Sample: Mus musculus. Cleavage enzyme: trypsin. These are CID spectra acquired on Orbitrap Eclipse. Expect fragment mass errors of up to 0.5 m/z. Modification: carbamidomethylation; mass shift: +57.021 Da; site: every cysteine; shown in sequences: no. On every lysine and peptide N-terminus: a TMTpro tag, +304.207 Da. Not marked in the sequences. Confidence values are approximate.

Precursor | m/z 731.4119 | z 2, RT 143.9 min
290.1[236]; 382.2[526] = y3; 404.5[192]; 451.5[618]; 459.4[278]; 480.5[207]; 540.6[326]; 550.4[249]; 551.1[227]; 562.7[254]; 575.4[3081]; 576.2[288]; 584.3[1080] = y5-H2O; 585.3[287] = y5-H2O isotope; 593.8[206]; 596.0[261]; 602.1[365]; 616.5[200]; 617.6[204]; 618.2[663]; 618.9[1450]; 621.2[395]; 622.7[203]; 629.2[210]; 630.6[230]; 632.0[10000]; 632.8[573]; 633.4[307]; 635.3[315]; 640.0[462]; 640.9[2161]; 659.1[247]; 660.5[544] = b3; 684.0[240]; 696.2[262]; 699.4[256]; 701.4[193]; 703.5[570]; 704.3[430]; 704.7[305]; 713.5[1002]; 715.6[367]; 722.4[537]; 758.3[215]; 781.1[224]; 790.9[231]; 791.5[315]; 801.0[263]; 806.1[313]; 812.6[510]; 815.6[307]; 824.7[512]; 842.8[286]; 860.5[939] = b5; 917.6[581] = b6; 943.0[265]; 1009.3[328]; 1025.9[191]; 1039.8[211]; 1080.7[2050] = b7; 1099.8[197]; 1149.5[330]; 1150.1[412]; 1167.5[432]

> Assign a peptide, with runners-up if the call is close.
LLESLGYSLY
Assignment confidence: almost certain, 99%
Other possibilities: -

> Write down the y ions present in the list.
y3.

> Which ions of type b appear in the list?
b3, b5, b6 and b7.

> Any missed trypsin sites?
The peptide contains none.